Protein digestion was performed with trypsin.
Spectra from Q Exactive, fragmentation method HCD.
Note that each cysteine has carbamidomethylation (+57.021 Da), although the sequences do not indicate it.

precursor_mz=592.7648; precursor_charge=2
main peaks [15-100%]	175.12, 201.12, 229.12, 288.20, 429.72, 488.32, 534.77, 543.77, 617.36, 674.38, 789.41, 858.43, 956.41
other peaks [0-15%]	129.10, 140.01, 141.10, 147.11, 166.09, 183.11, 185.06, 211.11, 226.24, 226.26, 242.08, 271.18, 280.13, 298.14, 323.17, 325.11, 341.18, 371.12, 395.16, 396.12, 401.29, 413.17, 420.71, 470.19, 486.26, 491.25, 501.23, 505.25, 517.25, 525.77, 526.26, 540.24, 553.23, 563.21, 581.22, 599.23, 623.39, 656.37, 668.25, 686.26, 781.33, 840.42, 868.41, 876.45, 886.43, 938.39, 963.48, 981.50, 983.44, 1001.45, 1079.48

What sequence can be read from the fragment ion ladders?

The precursor ion at m/z 592.7648 carries charge 2+, so its neutral mass is 1183.515 Da.

y fragments, read from the C-terminus, starting with one water and one proton (19.018):
y1 175.12: +156.10 = R
y2 288.20: +113.08 = L/I
y3 401.29: +113.09 = L/I
y4 488.32: +87.03 = S
y5 617.36: +129.04 = E
y6 674.38: +57.02 = G
y7 789.41: +115.03 = D
y8 956.41: +167.00 = S(+79.97)
Remainder from the last y ion to MH+: 228.11 = possibly D + L/I, or E + V, or M + P

From a start of one proton (1.007), the b ions read from the N-terminal end:
b2 229.12: +228.11 = possibly D + L/I, or E + V, or M + P
b3 396.12: +167.00 = S(+79.97)

Putting the steps together: [gap 228.11]S(ph)DGESLLR. This is not a full sequence. Any L could be I.

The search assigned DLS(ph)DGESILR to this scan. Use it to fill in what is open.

The gap of 228.11 is DL, calculated 228.111.
The whole peptide comes to 1183.512 Da, against 1183.515 measured.

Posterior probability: 99%
What each peak is: 543.77 parent-H3PO4++, 201.12 a2+, 858.43 y8-H3PO4+, 674.38 y6+, 488.32 y4+, 956.41 y8+, 429.72 y8-H3PO4++, 229.12 b2+, 789.41 y7+, 175.12 y1+, 288.20 y2+, 617.36 y5+, 486.26 y9-H3PO4++, 413.17 b4-H3PO4+, 298.14 b3-H3PO4+, 401.29 y3+, 599.23 b6-H3PO4+, 396.12 b3+, 470.19 b5-H3PO4+, 211.11 b2-H2O+, 938.39 y8-H2O+, 686.26 b7-H3PO4+, 656.37 y6-H2O+, 271.18 y2-NH3+